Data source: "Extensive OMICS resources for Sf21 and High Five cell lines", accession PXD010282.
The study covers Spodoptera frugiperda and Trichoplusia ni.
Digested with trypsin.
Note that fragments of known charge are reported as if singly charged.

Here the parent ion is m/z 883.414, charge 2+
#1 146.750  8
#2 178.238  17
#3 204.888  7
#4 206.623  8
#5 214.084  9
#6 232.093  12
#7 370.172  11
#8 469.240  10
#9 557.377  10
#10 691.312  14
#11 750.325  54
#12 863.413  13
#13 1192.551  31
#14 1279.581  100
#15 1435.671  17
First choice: SGSVGVSGGGSAIGSGGSEEK
Confidence in the match: fairly confident
Modified residues: none
Cleavages seen: 6 of 20
Protein: Elongin-C (LOC113494207, A0A7E5VIV0)
Protein positions: 26-46
Stretches of unproven order: S1-S3, G5-V6, G8-A12, G14-K21
Marked peaks:
#1 146.750  8 unassigned
#2 178.238  17 unassigned
#3 204.888  7 unassigned
#4 206.623  8 unassigned
#5 214.084  9 b_3-H2O
#6 232.093  12 b_3
#7 370.172  11 b_5-H2O
#8 469.240  10 b_6-H2O
#9 557.377  10 unassigned
#10 691.312  14 unassigned
#11 750.325  54 y_8
#12 863.413  13 y_9
#13 1192.551  31 y_14
#14 1279.581  100 y_15
#15 1435.671  17 y_17